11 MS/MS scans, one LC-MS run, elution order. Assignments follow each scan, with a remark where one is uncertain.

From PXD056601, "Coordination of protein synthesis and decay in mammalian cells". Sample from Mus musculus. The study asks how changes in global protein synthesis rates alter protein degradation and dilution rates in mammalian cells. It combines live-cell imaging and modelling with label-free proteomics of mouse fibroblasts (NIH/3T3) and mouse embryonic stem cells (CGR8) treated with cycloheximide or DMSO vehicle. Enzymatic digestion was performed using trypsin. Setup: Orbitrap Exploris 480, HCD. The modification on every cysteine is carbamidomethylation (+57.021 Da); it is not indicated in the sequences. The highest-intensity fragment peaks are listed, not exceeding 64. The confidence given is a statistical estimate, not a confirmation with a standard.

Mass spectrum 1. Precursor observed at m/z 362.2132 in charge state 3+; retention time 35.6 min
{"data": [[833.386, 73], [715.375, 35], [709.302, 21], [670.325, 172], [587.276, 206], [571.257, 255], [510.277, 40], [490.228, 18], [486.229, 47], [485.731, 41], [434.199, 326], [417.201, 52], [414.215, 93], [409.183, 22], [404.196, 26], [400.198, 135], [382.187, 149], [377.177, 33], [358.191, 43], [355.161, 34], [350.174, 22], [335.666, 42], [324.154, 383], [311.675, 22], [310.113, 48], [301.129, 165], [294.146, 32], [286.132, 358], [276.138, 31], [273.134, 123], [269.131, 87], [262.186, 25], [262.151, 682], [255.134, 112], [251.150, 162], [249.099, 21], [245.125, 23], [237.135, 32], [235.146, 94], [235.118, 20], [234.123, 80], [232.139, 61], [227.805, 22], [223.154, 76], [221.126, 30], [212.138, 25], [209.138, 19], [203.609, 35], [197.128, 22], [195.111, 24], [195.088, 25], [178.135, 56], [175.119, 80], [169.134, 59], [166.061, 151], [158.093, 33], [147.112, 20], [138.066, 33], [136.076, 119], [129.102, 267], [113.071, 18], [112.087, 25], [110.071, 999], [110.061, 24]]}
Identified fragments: none
Proposed peptides: unknown
Several fragments fit a peptide of similar m/z: LHYVHGDSR, 3+, precursor 361.85. Ions: 175.119 is y1, 251.150 is b2, 262.151 is y2, 377.177 is y3, 414.215 is b3, 434.199 is y4, 571.257 is y5, 670.325 is y6, 833.386 is y7

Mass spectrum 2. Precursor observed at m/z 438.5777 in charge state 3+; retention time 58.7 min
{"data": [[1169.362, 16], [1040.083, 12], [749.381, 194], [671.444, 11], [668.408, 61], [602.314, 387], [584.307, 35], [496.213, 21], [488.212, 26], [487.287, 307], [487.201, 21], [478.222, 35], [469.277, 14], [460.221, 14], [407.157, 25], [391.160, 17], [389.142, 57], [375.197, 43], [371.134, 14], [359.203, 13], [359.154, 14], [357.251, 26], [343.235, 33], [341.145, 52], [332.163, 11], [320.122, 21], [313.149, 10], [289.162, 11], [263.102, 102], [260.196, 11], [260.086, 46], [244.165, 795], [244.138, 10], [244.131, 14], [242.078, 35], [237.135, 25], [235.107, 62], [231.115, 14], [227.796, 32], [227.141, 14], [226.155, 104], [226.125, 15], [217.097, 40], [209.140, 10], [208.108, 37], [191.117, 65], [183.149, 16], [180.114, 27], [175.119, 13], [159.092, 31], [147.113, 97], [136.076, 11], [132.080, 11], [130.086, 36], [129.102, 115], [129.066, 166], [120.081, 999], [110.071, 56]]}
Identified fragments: none
Proposed peptides: no confident match
Several fragments fit a peptide of similar m/z: GAFDGSVPK, 2+, precursor 439.22. Ions: 129.066 is b2, 147.113 is y1, 244.165 is y2, 343.235 is y3, 391.160 is b4, 487.287 is y5, 602.314 is y6, 749.381 is y7

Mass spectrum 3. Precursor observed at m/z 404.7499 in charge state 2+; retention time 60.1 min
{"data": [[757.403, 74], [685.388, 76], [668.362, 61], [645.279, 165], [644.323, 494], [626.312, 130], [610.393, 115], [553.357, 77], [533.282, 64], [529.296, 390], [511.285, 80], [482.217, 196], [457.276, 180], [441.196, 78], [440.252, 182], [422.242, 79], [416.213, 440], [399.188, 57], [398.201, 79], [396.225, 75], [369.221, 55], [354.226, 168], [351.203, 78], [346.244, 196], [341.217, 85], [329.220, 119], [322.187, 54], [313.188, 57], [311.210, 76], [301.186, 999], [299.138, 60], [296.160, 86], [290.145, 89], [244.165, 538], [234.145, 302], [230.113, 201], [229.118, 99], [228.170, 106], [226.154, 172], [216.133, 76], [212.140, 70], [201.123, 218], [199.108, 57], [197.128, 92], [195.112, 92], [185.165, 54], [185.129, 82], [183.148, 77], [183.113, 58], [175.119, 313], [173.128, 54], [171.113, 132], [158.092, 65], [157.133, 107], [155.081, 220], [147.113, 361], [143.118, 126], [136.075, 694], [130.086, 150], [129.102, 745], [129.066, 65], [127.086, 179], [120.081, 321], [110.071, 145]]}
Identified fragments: 147.113 is y1, 244.165 is y2, 610.393 is y6, 354.226 is y7 2+, 199.108 is b2, 129.102 is y1-H2O, 130.086 is y1-NH3, 226.154 is y2-H2O, 171.113 is a2
Proposed peptides:
- TPGPVLPK (0.55)
Probable co-eluting peptide: KVTQLDLDGPK, 3+, precursor 405.23. Ions: 228.170 is b2, 301.186 is y3, 329.220 is b3, 416.213 is y4, 457.276 is b4, 529.296 is y5, 644.323 is y6, 685.388 is b6, 757.403 is y7

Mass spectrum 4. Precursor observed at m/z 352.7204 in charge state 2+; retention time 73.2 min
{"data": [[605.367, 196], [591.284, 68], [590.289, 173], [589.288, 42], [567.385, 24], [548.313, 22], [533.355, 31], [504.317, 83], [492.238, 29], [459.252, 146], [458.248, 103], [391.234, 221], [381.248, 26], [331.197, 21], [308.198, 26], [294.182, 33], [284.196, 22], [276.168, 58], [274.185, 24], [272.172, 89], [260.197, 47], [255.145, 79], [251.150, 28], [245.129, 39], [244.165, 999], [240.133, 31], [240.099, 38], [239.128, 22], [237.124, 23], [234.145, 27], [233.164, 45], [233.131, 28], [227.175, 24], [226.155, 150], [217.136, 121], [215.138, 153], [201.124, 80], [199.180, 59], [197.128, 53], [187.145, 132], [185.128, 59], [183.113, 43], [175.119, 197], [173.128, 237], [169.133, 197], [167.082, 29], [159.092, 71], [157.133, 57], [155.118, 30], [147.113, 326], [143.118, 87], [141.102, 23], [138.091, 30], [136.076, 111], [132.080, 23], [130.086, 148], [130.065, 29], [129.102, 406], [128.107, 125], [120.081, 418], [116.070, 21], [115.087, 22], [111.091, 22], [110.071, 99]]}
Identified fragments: none
Proposed peptides: unassigned

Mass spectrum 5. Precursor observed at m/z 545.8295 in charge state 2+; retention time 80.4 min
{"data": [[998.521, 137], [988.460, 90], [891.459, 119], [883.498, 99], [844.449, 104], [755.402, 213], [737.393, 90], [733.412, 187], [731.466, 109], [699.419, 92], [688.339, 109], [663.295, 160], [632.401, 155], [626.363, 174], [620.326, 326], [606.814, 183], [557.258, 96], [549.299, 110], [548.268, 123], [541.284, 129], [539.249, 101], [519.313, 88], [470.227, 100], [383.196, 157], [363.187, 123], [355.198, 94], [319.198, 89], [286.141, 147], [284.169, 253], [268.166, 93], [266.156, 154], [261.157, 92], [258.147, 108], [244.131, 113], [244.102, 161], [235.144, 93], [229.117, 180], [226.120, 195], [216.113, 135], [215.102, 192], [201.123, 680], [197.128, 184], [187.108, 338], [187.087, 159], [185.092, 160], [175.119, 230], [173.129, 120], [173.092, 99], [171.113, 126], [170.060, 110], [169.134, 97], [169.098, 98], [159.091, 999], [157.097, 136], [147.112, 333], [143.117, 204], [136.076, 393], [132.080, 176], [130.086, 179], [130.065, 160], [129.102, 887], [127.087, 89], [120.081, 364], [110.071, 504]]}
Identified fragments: none
Proposed peptides: unknown
Several fragments fit a peptide of similar m/z: SPVADSAGWVDVDKETLQHK, 4+, precursor 546.27. Ions: 147.112 is y1, 185.092 is b2, 284.169 is y2, 355.198 is b4, 470.227 is b5, 557.258 is b6, 626.363 is y5, 755.402 is y6, 883.498 is y7, 998.521 is y8

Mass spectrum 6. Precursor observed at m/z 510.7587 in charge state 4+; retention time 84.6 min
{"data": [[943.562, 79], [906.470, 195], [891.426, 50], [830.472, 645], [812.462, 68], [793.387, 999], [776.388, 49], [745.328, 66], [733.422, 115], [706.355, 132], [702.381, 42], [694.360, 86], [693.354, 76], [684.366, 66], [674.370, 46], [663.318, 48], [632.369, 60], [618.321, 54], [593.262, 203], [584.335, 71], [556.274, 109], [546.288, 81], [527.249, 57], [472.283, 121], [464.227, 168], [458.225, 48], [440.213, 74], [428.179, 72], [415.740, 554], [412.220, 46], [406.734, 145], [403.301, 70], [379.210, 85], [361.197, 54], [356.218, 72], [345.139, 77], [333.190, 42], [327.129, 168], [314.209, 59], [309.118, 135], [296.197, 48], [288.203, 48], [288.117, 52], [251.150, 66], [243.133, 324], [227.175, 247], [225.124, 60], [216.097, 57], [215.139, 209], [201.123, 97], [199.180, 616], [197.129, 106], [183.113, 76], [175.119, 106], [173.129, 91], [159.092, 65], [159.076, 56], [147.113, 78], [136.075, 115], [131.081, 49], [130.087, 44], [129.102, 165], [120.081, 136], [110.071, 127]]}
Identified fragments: none
Proposed peptides: no reliable match
Several fragments fit a peptide of similar m/z: ILSLEMASR, 2+, precursor 510.28. Ions: 175.119 is y1, 227.175 is b2, 314.209 is b3, 333.190 is y3, 464.227 is y4, 706.355 is y6, 793.387 is y7, 906.470 is y8

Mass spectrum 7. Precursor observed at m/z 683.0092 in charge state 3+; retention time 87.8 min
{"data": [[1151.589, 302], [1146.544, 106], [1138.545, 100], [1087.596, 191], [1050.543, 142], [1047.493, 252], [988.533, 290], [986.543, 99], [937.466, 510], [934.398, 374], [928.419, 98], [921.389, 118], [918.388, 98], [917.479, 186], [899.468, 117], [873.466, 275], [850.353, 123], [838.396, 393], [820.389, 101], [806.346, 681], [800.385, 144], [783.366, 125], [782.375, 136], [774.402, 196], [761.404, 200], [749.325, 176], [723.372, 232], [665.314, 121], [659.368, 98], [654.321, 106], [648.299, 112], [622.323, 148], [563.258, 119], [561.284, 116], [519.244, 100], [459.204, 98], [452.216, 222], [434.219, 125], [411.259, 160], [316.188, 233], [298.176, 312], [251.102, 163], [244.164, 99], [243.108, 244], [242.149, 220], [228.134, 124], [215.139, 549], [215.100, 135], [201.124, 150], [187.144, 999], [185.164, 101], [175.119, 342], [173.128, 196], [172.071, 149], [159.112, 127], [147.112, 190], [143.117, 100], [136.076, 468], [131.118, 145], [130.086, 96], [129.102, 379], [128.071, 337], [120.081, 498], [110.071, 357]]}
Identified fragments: none
Proposed peptides: no peptide assigned
Several fragments fit a peptide of similar m/z: TLTIVDTGIGM[Oxidation]TK, 2+, precursor 683.37. Ions: 147.112 is y1, 215.139 is b2, 316.188 is b3, 452.216 is y4, 622.323 is y6, 723.372 is y7, 838.396 is y8, 937.466 is y9, 1050.543 is y10

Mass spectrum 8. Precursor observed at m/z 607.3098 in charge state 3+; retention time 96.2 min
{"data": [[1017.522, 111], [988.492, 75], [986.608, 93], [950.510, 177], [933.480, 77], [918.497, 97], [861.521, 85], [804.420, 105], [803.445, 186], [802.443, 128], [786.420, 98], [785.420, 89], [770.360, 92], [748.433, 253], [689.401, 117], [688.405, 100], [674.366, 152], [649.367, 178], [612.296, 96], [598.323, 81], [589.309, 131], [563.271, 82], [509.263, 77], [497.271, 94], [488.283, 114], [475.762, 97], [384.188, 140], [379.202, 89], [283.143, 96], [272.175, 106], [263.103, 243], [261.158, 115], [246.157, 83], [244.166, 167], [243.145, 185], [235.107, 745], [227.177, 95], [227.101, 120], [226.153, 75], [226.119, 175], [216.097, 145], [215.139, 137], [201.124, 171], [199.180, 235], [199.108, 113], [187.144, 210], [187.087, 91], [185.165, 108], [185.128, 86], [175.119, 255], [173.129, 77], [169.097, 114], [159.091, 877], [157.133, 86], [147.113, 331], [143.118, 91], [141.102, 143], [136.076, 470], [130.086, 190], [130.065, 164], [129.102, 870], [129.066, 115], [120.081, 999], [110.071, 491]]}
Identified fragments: none
Proposed peptides: no reliable match

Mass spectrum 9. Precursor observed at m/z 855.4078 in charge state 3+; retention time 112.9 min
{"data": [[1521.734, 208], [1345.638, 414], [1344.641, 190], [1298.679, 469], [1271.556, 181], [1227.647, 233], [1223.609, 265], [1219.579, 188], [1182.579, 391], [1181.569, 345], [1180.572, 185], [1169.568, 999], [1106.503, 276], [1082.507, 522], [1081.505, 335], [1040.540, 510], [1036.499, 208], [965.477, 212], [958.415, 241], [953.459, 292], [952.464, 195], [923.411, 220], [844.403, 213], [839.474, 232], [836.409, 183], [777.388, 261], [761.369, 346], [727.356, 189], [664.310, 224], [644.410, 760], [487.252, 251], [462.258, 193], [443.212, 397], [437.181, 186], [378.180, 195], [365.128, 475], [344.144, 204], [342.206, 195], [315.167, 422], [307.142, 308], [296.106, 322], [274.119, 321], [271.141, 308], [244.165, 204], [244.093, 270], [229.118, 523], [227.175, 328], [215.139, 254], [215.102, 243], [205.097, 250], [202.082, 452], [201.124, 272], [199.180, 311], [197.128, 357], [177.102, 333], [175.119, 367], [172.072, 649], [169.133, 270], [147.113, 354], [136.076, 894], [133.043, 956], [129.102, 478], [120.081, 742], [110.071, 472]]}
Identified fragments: 175.119 is y1, 664.310 is y5, 777.388 is y6, 1345.638 is y11, 1106.503 is b9, 1219.579 is b10, 836.409 is y14-NH3 2+, 120.081 is imm(F), 133.043 is imm(C(cam))
Proposed peptides:
- DFLSCRPTEIPENDILLCESR (0.70)
Probable co-eluting peptide: VDIDVPDLDIEGPEGK, 2+, precursor 855.93. Ions: 147.113 is y1, 215.102 is b2, 443.212 is b4, 487.252 is y5, 844.403 is y8, 1169.568 is y11

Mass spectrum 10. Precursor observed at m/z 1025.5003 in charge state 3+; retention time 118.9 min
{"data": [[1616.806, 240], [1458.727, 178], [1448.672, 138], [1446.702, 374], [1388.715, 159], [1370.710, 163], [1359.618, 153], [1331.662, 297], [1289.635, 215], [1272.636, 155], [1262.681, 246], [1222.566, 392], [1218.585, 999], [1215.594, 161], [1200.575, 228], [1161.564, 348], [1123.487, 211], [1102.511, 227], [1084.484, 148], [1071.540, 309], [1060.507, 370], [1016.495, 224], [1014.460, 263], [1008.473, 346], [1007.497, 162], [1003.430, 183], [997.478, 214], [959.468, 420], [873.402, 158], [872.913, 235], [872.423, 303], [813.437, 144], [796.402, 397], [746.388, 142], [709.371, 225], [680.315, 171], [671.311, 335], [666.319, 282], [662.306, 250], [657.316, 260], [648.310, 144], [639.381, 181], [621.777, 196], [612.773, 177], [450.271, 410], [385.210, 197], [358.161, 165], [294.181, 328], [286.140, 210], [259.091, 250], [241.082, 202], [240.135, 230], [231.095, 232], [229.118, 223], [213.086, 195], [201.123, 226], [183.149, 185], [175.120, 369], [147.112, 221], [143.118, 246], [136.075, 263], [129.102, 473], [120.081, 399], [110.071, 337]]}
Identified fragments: none
Proposed peptides: unidentified

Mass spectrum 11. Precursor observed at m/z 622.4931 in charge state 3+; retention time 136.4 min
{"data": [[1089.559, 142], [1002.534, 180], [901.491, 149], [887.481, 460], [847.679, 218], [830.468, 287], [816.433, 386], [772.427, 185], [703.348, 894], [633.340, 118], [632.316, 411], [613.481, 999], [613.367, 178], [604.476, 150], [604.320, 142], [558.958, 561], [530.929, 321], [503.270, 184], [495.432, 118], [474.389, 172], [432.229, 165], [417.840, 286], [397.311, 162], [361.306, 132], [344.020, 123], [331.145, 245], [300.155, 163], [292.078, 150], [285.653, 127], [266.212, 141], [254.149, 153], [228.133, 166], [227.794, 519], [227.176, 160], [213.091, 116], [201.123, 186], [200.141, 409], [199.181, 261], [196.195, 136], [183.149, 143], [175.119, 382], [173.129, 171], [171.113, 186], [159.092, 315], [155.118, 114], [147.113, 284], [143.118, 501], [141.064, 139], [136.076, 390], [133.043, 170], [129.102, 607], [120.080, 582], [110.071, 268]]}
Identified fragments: none
Proposed peptides: not identified
Several fragments fit a peptide of similar m/z: AVCMLSNTTAIAEAWAR, 3+, precursor 622.31. Ions: 171.113 is b2, 175.119 is y1, 331.145 is b3, 503.270 is y4, 632.316 is y5, 703.348 is y6, 816.433 is y7